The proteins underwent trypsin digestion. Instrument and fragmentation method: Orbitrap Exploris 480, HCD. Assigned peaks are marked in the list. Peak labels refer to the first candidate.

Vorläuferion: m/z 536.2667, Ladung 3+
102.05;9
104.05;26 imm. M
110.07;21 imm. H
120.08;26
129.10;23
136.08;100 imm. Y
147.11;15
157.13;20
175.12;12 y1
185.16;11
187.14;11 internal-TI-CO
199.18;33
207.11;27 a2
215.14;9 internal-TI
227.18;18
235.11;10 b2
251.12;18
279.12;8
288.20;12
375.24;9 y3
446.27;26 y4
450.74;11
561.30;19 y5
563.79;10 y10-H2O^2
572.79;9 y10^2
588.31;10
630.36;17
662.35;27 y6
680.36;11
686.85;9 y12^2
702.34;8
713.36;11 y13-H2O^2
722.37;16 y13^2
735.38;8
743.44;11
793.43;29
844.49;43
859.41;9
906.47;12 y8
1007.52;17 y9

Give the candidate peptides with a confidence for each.
YADLHTIMTDAISR
Match confidence: secure, 99%
Alternative assignments: -

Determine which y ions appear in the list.
y1, y3, y4, y5, y6, y8, y9, y10, y12 and y13.

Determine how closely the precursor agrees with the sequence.
Referenced to the computed m/z of 536.2680, the error is -2.4 ppm.

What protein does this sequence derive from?
3-methyl-2-oxobutanoate hydroxymethyltransferase (panB, A0A6N2U994, Bacteroides intestinalis), residues 243 to 256.